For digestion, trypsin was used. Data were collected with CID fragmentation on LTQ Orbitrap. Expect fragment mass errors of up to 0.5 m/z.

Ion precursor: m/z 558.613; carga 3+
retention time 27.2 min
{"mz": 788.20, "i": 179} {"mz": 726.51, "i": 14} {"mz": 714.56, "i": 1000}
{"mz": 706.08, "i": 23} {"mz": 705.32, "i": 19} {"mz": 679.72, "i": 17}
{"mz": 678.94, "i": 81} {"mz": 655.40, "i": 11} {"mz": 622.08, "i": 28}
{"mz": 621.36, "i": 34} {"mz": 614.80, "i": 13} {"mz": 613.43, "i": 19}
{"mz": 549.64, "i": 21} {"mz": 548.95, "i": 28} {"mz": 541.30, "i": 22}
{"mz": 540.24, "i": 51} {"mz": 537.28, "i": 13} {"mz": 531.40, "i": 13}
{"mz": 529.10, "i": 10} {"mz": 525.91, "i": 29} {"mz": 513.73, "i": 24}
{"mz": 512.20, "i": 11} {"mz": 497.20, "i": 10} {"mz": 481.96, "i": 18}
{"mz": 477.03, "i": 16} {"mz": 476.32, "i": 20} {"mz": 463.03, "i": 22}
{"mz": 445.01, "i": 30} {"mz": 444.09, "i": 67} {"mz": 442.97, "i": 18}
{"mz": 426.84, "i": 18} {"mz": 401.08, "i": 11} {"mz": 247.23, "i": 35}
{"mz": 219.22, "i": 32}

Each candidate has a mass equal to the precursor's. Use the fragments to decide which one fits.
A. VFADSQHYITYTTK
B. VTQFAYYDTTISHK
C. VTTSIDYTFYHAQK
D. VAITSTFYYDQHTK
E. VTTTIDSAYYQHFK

A, peptide VFADSQHYITYTTK.

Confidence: firm
Peak annotations: 219.22 = a2 | 247.23 = b2 | 513.73 = y8^2 | 525.91 = y13^3 | 621.36 = y10^2 | 678.94 = y11^2 | 714.56 = y12^2 | 788.20 = y13^2